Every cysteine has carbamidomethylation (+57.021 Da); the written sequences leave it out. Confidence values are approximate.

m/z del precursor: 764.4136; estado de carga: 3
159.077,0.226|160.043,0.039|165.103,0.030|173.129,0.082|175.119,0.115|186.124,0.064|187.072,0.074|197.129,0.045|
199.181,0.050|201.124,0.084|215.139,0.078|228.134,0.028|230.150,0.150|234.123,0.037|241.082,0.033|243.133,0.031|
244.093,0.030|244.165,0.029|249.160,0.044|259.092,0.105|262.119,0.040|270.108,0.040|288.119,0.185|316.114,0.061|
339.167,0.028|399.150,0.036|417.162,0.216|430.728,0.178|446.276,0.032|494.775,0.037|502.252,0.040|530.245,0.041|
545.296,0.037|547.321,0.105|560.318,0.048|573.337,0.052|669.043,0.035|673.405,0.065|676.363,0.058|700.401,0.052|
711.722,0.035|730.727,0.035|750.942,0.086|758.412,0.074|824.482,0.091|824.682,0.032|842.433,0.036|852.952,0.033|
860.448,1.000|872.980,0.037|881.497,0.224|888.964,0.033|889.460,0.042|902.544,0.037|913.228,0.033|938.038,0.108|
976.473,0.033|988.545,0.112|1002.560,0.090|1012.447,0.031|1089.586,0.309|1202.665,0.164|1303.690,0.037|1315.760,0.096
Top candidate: TGEEINFGKLITKPSEGTTLR (99%)
Explained intensity: 81%; Protein: Double-strand break repair protein MRE11 (MRE11, P49959); Protein positions: 408-428; Species: Homo sapiens; Observed mass: 2290.219 Da
Interpreted peaks: b2 159.077, y1 175.119, y3-H2O^2 186.124, internal GE 187.072, internal IT-H2O 197.129, internal IT 215.139, internal IN 228.134, internal TK 230.150, internal NF-CO 234.123, internal EE-H2O 241.082, internal EI 243.133, internal EE 259.092, internal NF 262.119, b3-H2O 270.108, b3 288.119, internal GEE 316.114, b4-H2O 399.150, b4 417.162, y8^2 430.728, internal FGKL 446.276, y9^2 494.775, a5 502.252, b5 530.245, y10^2 545.296, y5 547.321, y6 676.363, y19^3 711.722, y20^3 730.727, y14^2 750.942, precursor-H2O^3 758.412, y15^2 824.482, y8-H2O 842.433, y8 860.448, y16-NH3^2 872.980, y16^2 881.497, y17^2 938.038, b9 976.473, y9 988.545, y18^2 1002.560, y10 1089.586, b12 1303.690, y12 1315.760

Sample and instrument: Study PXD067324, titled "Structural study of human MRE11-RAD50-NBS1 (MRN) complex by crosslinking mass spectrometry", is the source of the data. Sampled organism(s): Homo sapiens. Crosslinking mass spectrometry of purified recombinant human MRE11-RAD50-NBS1 (MRN) complex bound to DNA in the presence of ATM, to support cryo-EM structural models of DNA end sensing. One crosslinked gel sample was injected twice with two stepped collision energy settings. Sample details: material: purified recombinant MRN complex with ATM and DNA; strain: Expi293F (expression host); treatment: BS3 crosslinking with 80 bp dsDNA, ATP and ATM; extract: in-gel trypsin digest. The digest was prepared with trypsin. Run on Orbitrap Exploris 480. The peak lists were processed by MaxQuant, which moves fragments of known charge to their 1+ m/z.